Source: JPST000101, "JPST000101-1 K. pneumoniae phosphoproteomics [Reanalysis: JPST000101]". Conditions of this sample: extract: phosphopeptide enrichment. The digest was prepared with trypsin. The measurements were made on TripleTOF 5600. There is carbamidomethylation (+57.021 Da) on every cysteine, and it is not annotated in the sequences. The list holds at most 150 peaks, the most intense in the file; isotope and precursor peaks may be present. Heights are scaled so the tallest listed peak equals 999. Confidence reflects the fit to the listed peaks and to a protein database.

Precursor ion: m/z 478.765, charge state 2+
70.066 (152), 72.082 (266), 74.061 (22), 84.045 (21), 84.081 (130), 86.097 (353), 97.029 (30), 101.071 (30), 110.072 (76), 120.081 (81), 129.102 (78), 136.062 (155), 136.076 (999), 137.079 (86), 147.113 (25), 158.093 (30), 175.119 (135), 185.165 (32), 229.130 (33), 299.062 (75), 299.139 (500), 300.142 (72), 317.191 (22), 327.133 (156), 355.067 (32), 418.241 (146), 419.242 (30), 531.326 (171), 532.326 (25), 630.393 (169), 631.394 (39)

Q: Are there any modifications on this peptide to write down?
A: None to report.

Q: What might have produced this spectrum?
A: YYVITAAR - secure, 99%

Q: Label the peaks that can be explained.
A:
- 136.076: imm(Y)
- 299.139: a2
- 86.097: imm(L/I)
- 72.082: imm(V)
- 531.326: y5
- 630.393: y6
- 327.133: b2
- 418.241: y4
- 175.119: y1
- 137.079: imm(Y) iso1
- 300.142: a2 iso1
- 631.394: y6 iso1
- 229.130: y2-17
- 158.093: y1-17
- 419.242: y4 iso1
- 532.326: y5 iso1
- 74.061: imm(T)
- 317.191: y3

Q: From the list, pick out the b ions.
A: b2.

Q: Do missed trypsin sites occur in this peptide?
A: Zero missed sites.

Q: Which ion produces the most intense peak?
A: The annotation at m/z 136.076 is imm(Y), which stands for the immonium ion of tyrosine.